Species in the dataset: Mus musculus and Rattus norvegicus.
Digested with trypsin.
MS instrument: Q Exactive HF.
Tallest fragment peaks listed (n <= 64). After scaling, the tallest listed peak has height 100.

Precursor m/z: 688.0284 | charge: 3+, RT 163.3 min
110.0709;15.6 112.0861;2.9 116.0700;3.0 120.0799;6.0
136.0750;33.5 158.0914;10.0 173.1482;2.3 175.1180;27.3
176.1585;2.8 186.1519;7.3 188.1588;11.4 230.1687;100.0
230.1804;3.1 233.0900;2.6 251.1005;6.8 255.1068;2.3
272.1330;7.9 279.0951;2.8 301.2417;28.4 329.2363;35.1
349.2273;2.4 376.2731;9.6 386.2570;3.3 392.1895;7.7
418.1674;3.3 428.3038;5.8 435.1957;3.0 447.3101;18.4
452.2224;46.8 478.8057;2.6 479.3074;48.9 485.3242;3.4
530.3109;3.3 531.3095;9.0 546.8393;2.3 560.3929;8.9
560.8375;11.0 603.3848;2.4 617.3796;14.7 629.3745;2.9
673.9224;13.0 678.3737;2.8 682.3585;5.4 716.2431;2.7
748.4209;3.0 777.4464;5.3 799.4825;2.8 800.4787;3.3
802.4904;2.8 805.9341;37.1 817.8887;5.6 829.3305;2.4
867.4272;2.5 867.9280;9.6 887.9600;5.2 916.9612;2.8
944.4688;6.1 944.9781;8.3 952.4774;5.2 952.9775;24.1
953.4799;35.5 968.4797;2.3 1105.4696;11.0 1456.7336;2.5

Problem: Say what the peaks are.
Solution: 112.09 (immonium R-NH3); 136.08 (immonium Y); 158.09 (y1-NH3); 175.12 (y1); 230.17 (whole tag); 251.10 (int. DY-CO); 272.13 (y2-NH3); 279.10 (int. DY); 301.24 (a1); 329.24 (b1); 428.30 (b2); 435.20 (y3-NH3); 452.22 (y3); 479.31 (b5 2+); 485.32 (b3); 530.31 (int. GK[+229.1629]D); 560.84 (b6 2+); 617.38 (b7 2+); 629.37 (int. VGK[+229.1629]D); 673.92 (b8 2+); 682.36 (precursor-NH3 3+); 716.24 (y5); 748.42 (b9 2+); 805.93 (b10 2+); 817.89 (y11 2+); 829.33 (y6); 867.43 (y12 2+); 1105.47 (y8)

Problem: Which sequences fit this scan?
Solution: [+229.1629]-VVGK[+229.1629]DYLLC[+45.9877]DYNR
Est. probability: 0.99